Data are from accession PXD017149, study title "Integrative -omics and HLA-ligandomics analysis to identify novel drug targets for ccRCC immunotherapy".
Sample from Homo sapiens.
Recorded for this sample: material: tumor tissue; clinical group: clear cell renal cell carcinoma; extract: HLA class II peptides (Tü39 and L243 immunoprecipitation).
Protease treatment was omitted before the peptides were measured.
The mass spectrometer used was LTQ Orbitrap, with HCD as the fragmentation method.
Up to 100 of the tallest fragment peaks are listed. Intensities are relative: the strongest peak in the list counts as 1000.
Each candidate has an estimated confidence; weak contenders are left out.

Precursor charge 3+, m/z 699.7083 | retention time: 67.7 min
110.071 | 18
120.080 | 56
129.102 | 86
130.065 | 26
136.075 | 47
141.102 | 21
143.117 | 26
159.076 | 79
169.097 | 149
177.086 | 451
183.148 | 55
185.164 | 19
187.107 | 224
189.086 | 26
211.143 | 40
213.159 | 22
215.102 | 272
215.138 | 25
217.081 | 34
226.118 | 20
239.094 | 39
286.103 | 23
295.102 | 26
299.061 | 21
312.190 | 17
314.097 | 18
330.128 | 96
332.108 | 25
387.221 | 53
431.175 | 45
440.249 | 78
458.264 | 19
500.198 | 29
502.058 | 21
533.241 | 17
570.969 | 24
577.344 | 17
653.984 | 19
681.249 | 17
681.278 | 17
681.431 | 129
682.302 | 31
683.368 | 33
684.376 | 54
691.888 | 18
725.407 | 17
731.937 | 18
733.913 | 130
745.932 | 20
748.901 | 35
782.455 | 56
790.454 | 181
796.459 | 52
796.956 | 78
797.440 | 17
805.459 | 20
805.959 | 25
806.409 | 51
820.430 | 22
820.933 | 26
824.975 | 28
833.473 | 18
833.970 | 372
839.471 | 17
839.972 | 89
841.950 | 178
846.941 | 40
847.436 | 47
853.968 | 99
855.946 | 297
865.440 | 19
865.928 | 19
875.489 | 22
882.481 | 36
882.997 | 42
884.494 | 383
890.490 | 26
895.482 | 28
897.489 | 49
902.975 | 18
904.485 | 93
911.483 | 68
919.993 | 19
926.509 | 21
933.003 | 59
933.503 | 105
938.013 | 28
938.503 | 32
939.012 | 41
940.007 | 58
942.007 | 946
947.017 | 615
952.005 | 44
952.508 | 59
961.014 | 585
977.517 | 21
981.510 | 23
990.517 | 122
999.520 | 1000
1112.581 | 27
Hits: {"VDDTSIVVRWSRPQAPITG": "very high"}
Precursor error: +0.8 ppm | Matched intensity: 70% | Cleavages seen: 14 of 18 | Protein: Fibronectin (FN1, P02751) | Taxon: Homo sapiens | Neutral mass: 2096.103 Da | Order taken from the database: V8-R9, P13-Q14, P16-I17, T18-G19
Explained peaks: 141.102 = internal-AP-28, 159.076 = y2-18, 169.097 = internal-AP, 177.086 = y2, 183.148 = internal-PI-28, 185.164 = internal-IV-28, 187.107 = a2, 189.086 = internal-TS, 211.143 = internal-PI, 213.159 = internal-IV, 215.102 = b2, 215.138 = internal-IT, 217.081 = internal-DT, 226.118 = internal-PQ, 312.190 = internal-PIT, 314.097 = internal-DDT-18, 330.128 = b3, 332.108 = internal-DDT, 387.221 = y4, 431.175 = b4, 440.249 = y5-18, 458.264 = y5, 500.198 = b5-18, 683.368 = y7, 684.376 = y12^2, 733.913 = y13^2, 790.454 = y14^2, 820.430 = b14^2, 820.933 = b14^2+i, 833.970 = y15^2, 839.471 = y8, 846.941 = b15-18^2, 847.436 = b15-17^2, 855.946 = b15^2, 875.489 = y16-18^2, 884.494 = y16^2, 926.509 = y9, 933.003 = y17-18^2, 933.503 = y17-18^2+i, 942.007 = y17^2, 952.005 = b17-18^2, 952.508 = b17-17^2, 961.014 = b17^2, 990.517 = y18-18^2, 999.520 = y18^2, 1112.581 = y10